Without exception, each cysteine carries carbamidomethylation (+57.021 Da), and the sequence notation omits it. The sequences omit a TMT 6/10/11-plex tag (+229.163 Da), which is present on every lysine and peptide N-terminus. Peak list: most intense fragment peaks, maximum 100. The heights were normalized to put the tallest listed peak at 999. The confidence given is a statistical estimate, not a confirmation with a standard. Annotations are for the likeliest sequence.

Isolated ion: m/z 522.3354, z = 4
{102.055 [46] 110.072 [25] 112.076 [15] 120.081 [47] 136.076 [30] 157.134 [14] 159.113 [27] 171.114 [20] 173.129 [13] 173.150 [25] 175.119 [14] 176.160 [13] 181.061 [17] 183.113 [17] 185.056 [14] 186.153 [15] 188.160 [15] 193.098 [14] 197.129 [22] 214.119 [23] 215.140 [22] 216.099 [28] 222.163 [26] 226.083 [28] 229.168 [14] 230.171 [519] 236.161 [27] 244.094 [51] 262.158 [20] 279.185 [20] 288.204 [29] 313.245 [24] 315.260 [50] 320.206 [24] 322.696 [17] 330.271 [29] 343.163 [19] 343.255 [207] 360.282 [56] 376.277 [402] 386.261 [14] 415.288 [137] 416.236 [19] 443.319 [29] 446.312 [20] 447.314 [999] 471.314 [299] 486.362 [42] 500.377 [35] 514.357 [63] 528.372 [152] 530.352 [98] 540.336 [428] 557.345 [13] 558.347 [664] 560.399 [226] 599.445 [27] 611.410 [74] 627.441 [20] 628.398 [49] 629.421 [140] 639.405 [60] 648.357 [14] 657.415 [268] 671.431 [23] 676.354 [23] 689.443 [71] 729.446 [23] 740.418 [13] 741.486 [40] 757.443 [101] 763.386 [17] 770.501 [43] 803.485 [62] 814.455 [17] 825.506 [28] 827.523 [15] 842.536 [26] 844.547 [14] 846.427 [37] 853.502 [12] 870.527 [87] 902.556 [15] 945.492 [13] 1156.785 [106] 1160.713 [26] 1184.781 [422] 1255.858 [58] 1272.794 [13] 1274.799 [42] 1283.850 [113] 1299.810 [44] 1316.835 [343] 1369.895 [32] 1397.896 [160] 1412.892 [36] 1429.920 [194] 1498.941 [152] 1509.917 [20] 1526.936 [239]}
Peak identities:
- 376.28: y1+ +K
- 447.31: y2+ +A
- 560.40: y3+ +I
- 689.44: y4+ +E
- 803.49: y5+ +N
- 902.56: y6+ +V
- 1316.84: y8+ +GK
- 1429.92: y9+ +L
- 343.26: b1+ +L
- 471.31: b2+ +Q
- 558.35: b3+ +S
- 657.42: b4+ +V
- 770.50: b5+ +L
- 827.52: b6+ +G
- 1184.78: b7+ +K
- 1283.85: b8+ +V
- 1397.90: b9+ +N
- 1526.94: b10+ +E
- 671.43: y4-H2O+
- 1299.81: y8-NH3+
- 1412.89: y9-NH3+
- 540.34: b3-H2O+
- 639.41: b4-H2O+
- 1509.92: b10-NH3+
- 315.26: a1+
- 443.32: a2+
- 530.35: a3+
- 629.42: a4+
- 1156.79: a7+
- 1255.86: a8+
- 1369.90: a9+
- 1498.94: a10+
- 171.11: int(LG)
- 214.12: int(VN)
- 216.10: int(QS)
- 226.08: int(NE-H2O)
- 244.09: int(NE)
- 343.16: int(VNE)
- 415.29: int(GK)
- 514.36: int(GKV)
- 528.37: int(LGK)
- 627.44: int(VLGK)
- 628.40: int(GKVN)
- 102.06: imm. E
- 230.17: cleaved tag
Assignment: LQSVLGKVNEIAK (0.99)
Molecular formula: C86[13C]12H171N20[15N]3O25
Calculated mass: 2085.3130 Da
Mass error: -0.2 ppm
Share of listed intensity explained: 83%
Bonds covered: 12 of 12
Source protein: Dynactin subunit 2 (DCTN2, Q13561)
Species: Homo sapiens
Neutral mass: 2085.312 Da
Residues whose order the peaks leave open: none

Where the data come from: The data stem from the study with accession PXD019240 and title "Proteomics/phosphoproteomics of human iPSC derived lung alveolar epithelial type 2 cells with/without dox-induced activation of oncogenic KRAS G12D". Material from Homo sapiens was analysed. Recorded for this sample: strain: iPSC line with NKX2-1 GFP and SFTPC tdTomato reporters; material: iPSC-derived alveolar epithelial type 2 cells; genotype: doxycycline-inducible KRAS G12D in AAVS1; extract: whole proteome; tmt mix: doxycycline vs vehicle. The peptides come from proteins digested with trypsin. Run on Q Exactive HF-X. Peaks come from MaxQuant's processed lists, in which most multiply charged fragments are given as 1+.